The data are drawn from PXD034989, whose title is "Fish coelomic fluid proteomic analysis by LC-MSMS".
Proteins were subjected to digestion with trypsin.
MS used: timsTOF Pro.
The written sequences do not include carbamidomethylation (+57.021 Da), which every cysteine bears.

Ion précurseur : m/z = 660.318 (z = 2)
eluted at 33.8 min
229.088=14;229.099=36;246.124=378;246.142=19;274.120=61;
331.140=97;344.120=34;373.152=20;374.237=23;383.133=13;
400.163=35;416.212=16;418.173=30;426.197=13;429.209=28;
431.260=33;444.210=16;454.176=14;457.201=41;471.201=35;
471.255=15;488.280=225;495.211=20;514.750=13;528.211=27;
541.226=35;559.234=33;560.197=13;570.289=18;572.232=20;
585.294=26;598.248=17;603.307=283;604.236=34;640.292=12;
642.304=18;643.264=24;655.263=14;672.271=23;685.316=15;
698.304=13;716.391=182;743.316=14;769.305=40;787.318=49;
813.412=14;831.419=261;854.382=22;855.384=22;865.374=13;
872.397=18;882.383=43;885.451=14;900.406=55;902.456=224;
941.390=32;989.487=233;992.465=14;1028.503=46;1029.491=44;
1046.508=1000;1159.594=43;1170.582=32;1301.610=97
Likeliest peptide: CIGSADIDGGNIK (confidence 99%)
Modifications: only the fixed ones; Chemical formula: C53H90N16O21S; Theoretical neutral mass: 1318.6187 Da; Explained intensity: 78%; Bond coverage: 10 of 12; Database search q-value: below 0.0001; Precursor neutral mass: 1318.621 Da
Fragment matches:
* 246.124 = a2
* 274.120 = b2
* 331.140 = b3
* 344.120 = internal DGGN
* 374.237 = y3
* 400.163 = b4-H2O
* 416.212 = y8 2+
* 418.173 = b4
* 431.260 = y4
* 471.201 = b5-H2O
* 471.255 = y5-NH3
* 488.280 = y5
* 514.750 = y11-H2O 2+
* 585.294 = y6-H2O
* 603.307 = y6
* 604.236 = b6
* 716.391 = y7
* 813.412 = y8-H2O
* 831.419 = y8
* 902.456 = y9
* 989.487 = y10
* 1028.503 = y11-H2O
* 1029.491 = y11-NH3
* 1046.508 = y11
* 1159.594 = y12